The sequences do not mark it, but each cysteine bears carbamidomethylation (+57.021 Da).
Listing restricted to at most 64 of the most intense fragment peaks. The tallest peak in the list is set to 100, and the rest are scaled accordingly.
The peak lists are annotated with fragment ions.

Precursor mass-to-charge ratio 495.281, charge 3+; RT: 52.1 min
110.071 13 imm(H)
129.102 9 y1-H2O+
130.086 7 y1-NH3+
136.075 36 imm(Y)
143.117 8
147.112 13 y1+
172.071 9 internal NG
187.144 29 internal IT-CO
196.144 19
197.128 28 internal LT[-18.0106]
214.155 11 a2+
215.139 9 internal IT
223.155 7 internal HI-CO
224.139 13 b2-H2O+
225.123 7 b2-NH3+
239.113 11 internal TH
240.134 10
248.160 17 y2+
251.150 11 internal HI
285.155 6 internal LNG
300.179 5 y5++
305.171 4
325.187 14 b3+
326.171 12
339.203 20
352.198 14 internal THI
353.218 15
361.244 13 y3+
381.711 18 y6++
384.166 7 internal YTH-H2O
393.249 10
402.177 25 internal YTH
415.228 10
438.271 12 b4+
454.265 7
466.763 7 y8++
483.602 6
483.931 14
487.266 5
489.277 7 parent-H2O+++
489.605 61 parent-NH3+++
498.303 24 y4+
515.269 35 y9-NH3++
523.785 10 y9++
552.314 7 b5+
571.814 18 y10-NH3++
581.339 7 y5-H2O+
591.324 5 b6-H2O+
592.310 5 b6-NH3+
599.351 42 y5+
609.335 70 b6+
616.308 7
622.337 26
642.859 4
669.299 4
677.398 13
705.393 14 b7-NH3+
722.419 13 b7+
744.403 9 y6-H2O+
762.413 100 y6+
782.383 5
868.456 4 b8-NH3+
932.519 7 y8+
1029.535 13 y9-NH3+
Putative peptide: QLT[-18.0106]LNGIYTHITK
Conf.: moderate
Neutral mass: 1482.821 Da

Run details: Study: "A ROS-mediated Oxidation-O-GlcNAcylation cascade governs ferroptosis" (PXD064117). Species of origin: Homo sapiens. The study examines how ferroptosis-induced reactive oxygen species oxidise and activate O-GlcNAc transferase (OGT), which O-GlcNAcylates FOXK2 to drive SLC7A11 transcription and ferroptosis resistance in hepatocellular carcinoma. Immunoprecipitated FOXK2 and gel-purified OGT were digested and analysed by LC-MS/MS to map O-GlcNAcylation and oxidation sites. Conditions of this sample: material: immunoprecipitated FOXK2 protein; extract: FOXK2 immunoprecipitation, S-Trap digest. The proteins were cleaved with trypsin. Which instrument and fragmentation? Orbitrap Fusion Lumos and HCD.